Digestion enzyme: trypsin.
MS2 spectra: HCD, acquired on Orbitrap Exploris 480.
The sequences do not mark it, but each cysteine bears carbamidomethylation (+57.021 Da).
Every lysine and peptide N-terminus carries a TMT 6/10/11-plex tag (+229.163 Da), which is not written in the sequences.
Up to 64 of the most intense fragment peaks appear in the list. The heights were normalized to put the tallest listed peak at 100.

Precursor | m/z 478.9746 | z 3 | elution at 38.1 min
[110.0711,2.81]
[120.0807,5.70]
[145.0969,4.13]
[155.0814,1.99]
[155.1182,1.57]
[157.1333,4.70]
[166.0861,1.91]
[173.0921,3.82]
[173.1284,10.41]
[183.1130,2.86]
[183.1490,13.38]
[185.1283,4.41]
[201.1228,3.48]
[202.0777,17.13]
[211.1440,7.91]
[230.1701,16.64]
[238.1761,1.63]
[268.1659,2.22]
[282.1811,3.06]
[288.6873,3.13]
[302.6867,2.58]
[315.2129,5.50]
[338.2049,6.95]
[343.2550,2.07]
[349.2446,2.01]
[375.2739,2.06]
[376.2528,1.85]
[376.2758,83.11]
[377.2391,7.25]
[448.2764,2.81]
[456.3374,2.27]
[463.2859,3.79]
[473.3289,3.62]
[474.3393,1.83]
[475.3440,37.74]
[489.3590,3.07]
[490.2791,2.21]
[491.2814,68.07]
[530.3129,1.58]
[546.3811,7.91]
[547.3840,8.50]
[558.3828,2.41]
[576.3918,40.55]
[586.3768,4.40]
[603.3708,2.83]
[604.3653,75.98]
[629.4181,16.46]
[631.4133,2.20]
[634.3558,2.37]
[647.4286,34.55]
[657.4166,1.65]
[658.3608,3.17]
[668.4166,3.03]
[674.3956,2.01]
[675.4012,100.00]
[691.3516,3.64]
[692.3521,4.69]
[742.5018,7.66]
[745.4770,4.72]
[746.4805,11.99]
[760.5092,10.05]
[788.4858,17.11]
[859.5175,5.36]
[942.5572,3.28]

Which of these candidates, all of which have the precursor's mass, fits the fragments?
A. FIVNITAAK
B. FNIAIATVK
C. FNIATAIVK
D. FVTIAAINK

The answer is B.

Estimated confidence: 99%
Fragment annotation: {"F immonium": 120.0807, "int AT-CO": 145.0969, "int AT-H2O": 155.0814, "int IA-CO": 157.1333, "int AT": 173.0921, "int TV-CO": 173.1284, "int TV-H2O": 183.1130, "int IA": 185.1283, "int TV": 201.1228, "cleaved tag": 230.1701, "y2²⁺": 238.1761, "y4-H2O²⁺": 315.2129, "a1": 349.2446, "y1": 376.2758, "b1": 377.2391, "a2": 463.2859, "y2": 475.3440, "b2": 491.2814, "y3-H2O": 558.3828, "y3": 576.3918, "b3": 604.3653, "y4-H2O": 629.4181, "y4": 647.4286, "b4": 675.4012, "y5-H2O": 742.5018, "y5": 760.5092, "b5": 788.4858, "b6": 859.5175, "b7-H2O": 942.5572}